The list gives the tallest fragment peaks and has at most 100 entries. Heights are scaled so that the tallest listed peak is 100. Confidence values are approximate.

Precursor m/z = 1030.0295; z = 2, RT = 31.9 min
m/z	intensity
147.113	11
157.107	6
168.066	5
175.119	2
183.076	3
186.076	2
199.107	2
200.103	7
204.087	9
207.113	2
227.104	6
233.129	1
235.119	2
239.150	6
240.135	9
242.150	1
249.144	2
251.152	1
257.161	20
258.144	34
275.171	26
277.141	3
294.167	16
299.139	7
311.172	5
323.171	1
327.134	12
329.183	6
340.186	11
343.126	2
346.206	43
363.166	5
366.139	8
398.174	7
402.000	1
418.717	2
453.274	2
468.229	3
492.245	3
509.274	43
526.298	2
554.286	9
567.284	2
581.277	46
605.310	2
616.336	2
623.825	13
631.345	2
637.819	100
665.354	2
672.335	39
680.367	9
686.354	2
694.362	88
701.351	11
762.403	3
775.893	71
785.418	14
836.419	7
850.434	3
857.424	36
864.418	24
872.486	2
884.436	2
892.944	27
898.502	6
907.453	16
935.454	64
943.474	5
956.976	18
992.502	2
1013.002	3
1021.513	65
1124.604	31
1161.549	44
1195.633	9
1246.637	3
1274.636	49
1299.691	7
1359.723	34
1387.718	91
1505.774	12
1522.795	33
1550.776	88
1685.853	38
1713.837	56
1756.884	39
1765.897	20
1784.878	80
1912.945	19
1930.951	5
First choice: unknown

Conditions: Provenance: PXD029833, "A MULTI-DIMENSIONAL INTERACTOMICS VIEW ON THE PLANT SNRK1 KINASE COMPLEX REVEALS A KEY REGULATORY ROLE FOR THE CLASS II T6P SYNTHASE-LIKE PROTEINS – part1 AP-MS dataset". The material is from Arabidopsis thaliana. The protein sample was treated with trypsin for digestion.